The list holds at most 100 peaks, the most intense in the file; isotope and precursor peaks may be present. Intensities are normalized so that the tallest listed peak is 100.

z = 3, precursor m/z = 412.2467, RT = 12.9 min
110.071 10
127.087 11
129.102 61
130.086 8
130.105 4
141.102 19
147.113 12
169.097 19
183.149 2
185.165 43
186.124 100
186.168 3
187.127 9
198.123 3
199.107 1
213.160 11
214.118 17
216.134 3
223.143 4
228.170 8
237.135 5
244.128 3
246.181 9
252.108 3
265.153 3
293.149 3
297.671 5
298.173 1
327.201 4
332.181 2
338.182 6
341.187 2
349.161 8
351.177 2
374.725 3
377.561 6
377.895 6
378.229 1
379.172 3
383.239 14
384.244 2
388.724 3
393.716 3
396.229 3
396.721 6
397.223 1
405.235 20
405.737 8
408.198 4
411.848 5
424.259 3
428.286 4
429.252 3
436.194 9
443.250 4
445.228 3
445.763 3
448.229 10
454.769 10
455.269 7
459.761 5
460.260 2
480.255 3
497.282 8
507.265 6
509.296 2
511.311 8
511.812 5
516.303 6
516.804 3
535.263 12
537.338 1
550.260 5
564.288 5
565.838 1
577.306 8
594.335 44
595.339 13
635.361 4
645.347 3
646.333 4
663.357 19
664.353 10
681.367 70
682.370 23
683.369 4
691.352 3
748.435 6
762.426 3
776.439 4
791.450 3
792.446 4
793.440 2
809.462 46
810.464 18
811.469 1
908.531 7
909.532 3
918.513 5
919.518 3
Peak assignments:
ion	m/z
Imm-H	110.071
y1-H2O	129.102
y1-NH3	130.086
y1-H2O+i	130.105
y1	147.113
internal VL-CO	185.165
a2	186.124
internal VL-CO+i	186.168
a2+i	187.127
internal KS-H2O	198.123
internal VL	213.160
b2	214.118
internal KS	216.134
y2-H2O	228.170
internal HV	237.135
y2	246.181
internal NH	252.108
y5(2+)	297.671
y5(2+)+i	298.173
b3	327.201
y6-H2O(2+)	332.181
y6(2+)	341.187
internal PNH	349.161
internal NHV	351.177
y3	383.239
y3+i	384.244
y7-H2O(2+)	396.229
y7-NH3(2+)	396.721
y7-NH3(2+)+i	397.223
y7(2+)	405.235
y7(2+)+i	405.737
internal LVKS	428.286
internal SPNH	436.194
y8-H2O(2+)	445.763
internal PNHV	448.229
y8(2+)	454.769
y8(2+)+i	455.269
y4-NH3	480.255
y4	497.282
y9(2+)	511.311
y9(2+)+i	511.812
b5-NH3	537.338
y5-NH3	577.306
y5	594.335
y5+i	595.339
y6-H2O	663.357
y6	681.367
y6+i	682.370
y6+2i	683.369
y7-H2O	791.450
y7	809.462
y7+i	810.464
y7+2i	811.469
y8	908.531
y8+i	909.532
Possible identities: {"NVLVKSPNHVK": "almost certain, 99%"}
Modified residues: none
Elemental formula: C55H95N17O15
Calculated mass: 1233.7194 Da
Explained intensity: 77%
Backbone bonds with an ion: 9 of 10
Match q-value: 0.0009

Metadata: The sample comes from Homo sapiens. Sample details: material: ErbB2 immunoprecipitate, gel band. Digestion was done with trypsin. Mass spectrometer: Orbitrap Fusion. Fragmentation method: HCD.